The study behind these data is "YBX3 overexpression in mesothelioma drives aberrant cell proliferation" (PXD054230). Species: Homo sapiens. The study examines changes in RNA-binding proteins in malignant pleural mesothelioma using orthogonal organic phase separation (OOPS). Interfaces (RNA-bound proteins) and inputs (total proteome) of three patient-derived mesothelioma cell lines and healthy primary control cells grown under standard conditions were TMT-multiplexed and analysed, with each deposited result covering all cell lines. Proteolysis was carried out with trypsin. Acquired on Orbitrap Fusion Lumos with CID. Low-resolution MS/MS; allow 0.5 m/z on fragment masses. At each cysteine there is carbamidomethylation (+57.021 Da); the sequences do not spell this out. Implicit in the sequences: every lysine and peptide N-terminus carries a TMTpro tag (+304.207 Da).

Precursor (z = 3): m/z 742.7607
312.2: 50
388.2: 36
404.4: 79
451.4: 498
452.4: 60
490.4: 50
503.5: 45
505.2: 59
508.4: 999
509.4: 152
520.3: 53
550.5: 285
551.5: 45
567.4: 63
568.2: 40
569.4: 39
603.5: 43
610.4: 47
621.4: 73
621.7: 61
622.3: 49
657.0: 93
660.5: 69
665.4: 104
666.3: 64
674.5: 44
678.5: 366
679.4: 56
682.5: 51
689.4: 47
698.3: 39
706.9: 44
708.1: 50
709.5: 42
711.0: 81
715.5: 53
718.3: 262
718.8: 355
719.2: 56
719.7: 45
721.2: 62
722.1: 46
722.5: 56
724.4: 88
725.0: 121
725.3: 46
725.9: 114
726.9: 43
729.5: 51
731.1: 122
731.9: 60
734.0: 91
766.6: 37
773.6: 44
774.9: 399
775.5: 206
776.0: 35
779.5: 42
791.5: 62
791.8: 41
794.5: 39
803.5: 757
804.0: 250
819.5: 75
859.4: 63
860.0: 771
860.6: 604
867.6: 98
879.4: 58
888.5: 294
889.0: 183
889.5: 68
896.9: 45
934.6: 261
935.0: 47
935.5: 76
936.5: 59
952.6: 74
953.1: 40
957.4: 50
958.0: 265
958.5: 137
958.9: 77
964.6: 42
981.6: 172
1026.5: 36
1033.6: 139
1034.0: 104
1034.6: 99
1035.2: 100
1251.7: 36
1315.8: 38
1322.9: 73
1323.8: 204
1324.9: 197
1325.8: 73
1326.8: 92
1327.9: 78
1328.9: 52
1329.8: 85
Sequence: VYTAQNPSAQALGLGK (confidence 0.99)
Error: -2.8 ppm
Source protein: Tissue-type plasminogen activator (PLAT, P00750)
Residues: 248-263
Organism: Homo sapiens
Observed mass: 2225.260 Da
Marked peaks: y1 (451.4), y2 (508.4), y3 (621.4), y4 (678.5), y5 (791.5), b1 (404.4), b2 (567.4), b5 (867.6), b6 (981.6), b11++ (718.8), b12++ (774.9), b13++ (803.5), b14++ (860.0), b15++ (888.5), b6-NH3 (964.6), y1 M+1 (452.4), y2 M+1 (509.4), y4 M+1 (679.4)